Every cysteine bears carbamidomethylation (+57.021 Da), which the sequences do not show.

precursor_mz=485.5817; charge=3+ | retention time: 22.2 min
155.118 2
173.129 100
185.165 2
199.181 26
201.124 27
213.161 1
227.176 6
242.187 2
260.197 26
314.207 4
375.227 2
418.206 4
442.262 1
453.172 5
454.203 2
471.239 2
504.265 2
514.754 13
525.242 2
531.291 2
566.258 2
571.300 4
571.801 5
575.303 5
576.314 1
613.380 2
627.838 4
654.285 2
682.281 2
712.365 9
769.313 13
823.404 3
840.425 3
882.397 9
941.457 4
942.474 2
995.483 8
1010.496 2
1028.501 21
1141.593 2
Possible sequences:
  TIHIDQDTLENR (highly likely, 90%)
Modifications: none
Calculated monoisotopic mass: 1453.7161 Da
Error: +4.9 ppm
Intensity explained: 3%
Bond coverage: 3 of 11
Order not shown by the fragments: T1-D7, E10-R12
Assigned peaks: {"418.206": "y3", "454.203": "b8-NH3 2+", "531.291": "y4", "823.404": "b7"}

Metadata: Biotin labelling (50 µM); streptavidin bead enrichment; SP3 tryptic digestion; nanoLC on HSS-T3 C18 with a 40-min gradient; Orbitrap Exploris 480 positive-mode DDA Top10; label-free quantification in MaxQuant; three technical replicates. Sample details: organism: Plasmodium falciparum; strain: NF54; extract: streptavidin pull-down of biotinylated proteins; method: nanoLC-MS/MS Orbitrap Exploris 480 DDA positive mode. Peptides were generated by digestion with trypsin. The peptide ions were fragmented by HCD.